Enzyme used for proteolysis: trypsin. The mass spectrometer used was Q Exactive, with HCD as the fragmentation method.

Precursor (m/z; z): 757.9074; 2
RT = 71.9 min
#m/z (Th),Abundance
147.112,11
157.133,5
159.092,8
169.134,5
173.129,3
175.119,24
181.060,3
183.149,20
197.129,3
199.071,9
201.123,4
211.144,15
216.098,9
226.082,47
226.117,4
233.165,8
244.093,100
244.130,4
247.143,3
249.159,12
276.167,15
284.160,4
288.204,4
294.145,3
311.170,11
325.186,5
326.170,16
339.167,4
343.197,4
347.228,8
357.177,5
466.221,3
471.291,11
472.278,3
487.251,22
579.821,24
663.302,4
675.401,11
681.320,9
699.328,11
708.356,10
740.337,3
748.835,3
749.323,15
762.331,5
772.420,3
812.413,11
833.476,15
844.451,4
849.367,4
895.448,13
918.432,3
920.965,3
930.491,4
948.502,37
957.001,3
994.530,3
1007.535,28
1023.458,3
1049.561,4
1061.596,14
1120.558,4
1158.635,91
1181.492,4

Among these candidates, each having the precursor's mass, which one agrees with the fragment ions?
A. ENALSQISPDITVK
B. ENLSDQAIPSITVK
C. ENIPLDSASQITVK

Candidate C: ENIPLDSASQITVK.

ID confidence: 99%
Peaks accounted for:
y1: 147.11
y3: 347.23
y6: 675.40
y8: 833.48
y9: 948.50
y11: 1158.64
y11²⁺: 579.82
b2: 244.09
b3: 357.18
y9-H2O: 930.49
b2-H2O: 226.08
b3-H2O: 339.17
a2: 216.10
int TV-CO: 173.13
int IP-CO: 183.15
int TV: 201.12
int IP: 211.14
int NIP: 325.19
int PLD: 326.17
int QIT: 343.20